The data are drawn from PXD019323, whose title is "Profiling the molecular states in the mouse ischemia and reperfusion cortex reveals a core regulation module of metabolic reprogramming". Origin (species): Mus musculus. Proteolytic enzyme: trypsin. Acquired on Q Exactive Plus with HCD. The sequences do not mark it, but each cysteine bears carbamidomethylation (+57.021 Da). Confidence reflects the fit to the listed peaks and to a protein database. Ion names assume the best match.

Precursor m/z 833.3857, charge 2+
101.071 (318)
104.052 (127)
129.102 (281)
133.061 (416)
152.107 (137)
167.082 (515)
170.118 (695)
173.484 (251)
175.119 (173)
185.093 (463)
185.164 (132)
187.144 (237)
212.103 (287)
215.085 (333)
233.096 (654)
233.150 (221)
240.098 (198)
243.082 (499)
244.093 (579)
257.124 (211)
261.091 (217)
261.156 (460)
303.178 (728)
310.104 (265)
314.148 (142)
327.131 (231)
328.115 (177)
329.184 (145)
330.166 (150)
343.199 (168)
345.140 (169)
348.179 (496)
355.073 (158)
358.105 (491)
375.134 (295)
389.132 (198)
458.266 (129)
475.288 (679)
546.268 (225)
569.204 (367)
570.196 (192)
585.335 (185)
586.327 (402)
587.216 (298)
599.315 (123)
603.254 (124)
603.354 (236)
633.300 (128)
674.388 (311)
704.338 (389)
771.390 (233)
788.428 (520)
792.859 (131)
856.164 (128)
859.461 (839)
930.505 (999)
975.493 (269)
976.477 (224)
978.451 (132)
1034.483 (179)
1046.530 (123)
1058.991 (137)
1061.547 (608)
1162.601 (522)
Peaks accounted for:
930.505	y8
859.461	y7
475.288	y3
233.096	a2
1061.547	y9
244.093	internal DQ
1162.601	y10
788.428	y6
243.082	b2-H2O
358.105	b3-H2O
261.156	y2
586.327	y4-NH3
101.071	immonium Q
674.388	y5
587.216	b5-H2O
375.134	internal MDQ
129.102	y1-H2O
603.354	y4
771.390	y6-NH3
327.131	internal DQT-H2O
261.091	b2
257.124	internal AAN
585.335	y4-H2O
345.140	internal DQT
343.199	internal QK(hib)
329.184	internal K(hib)N
314.148	internal NAQ
458.266	y3-NH3
104.052	immonium M
Rank 1: EMDQTMAANAQK(hib)NK, 80%; alternatively EMDQTMAANAQKNK(hib), 10%
Protein's organism: Mus musculus